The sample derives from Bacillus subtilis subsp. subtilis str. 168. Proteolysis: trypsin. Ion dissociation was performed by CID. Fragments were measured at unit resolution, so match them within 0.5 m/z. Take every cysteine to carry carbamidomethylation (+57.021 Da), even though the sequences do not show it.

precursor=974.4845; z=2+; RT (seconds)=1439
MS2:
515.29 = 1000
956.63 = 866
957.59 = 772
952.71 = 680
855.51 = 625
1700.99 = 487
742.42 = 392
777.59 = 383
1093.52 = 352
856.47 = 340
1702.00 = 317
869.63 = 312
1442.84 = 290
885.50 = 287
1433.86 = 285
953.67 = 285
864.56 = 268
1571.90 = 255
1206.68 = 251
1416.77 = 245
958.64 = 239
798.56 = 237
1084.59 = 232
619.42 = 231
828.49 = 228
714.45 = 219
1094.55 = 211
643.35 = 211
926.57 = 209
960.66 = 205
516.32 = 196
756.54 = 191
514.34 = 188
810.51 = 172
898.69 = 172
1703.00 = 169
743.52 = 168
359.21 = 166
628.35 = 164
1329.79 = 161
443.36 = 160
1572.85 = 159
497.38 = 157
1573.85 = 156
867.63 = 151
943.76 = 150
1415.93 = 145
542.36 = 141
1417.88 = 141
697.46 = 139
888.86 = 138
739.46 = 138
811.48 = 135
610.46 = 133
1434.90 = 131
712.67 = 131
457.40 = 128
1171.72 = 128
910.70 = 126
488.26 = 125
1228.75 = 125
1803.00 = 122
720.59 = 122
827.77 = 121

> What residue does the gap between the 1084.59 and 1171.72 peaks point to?
gap=87.13; residue=serine (S); residue mass=87.03

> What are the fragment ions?
y5 at 619.42, y6 at 720.59, y7 at 777.59, y8 at 864.56, y10 at 1093.52, y11 at 1206.68, y13 at 1433.86, y15++ at 810.51, b5 at 515.29, b6 at 643.35, b7 at 742.42, b8 at 855.51, b10 at 1084.59, b11 at 1171.72, b12 at 1228.75, b13 at 1329.79, b14 at 1442.84, b15 at 1571.90, b16 at 1700.99, y3-H2O at 359.21, y4-H2O at 488.26, y13-NH3 at 1416.77, b5-H2O at 497.38, a7 at 714.45, b5 iso1 at 516.32, b7 iso1 at 743.52, b8 iso1 at 856.47, y10 iso1 at 1094.55, y13-NH3 iso1 at 1417.88, y13 iso1 at 1434.90, b15 iso1 at 1572.85, b16 iso1 at 1702.00

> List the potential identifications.
TARADQVIDNSGTLEETK
ID confidence: 99%

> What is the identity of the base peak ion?
Ion: b5. m/z: 515.29. Corresponds to the first 5 residues (TARAD), charge 1+.

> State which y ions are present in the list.
y5, y6, y7, y8, y10, y11, y13 and y15.

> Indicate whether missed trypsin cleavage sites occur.
1 left uncut: after R3.